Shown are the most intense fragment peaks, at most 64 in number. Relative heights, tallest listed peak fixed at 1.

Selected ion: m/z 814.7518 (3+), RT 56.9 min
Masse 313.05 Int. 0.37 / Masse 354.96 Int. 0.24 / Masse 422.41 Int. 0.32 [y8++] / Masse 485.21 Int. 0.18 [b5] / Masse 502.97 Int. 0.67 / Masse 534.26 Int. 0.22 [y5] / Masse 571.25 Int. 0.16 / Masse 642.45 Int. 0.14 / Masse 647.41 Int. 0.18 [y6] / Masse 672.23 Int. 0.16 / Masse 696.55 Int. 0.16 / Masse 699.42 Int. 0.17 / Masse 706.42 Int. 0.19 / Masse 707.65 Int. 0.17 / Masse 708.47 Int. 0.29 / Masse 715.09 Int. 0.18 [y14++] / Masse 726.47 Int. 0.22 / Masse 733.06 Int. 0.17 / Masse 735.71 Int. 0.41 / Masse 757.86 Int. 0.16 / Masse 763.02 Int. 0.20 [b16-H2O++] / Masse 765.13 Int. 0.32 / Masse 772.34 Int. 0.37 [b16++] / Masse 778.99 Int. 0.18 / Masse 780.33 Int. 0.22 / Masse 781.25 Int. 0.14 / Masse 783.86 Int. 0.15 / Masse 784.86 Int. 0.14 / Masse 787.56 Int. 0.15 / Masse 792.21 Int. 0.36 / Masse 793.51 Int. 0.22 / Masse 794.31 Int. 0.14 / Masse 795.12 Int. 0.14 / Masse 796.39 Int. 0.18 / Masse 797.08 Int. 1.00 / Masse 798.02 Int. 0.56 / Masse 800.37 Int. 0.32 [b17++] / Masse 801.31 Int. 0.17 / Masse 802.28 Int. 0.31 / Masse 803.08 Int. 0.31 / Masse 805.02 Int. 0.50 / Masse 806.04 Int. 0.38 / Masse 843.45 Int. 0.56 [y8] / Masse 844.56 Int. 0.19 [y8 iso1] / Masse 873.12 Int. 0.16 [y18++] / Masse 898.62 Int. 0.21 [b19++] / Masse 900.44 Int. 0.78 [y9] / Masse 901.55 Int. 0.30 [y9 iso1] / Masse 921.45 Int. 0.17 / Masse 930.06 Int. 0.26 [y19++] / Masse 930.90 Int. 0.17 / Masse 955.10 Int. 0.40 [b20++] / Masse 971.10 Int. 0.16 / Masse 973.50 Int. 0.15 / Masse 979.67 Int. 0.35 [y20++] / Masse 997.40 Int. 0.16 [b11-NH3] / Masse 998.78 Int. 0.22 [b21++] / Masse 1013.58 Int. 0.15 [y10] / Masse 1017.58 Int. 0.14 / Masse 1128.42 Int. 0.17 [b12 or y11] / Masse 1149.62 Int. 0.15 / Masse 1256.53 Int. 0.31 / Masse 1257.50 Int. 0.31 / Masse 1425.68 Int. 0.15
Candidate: ASNLVVNSGTANDADLGPVISTQAK (prob. 90%)
Modifications: none | Calculated mass: 2441.2398 Da | Precursor mass error: -2.5 ppm | Backbone bonds with an ion: 10 of 24 | Measured neutral mass: 2441.234 Da | Residues the ladder does not order: A1-V5, S8-A11, N12-D15, P18-V19, T22-K25

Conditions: The protease used was trypsin. Ions fragmented via CID. Low-resolution MS/MS; allow 0.5 m/z on fragment masses.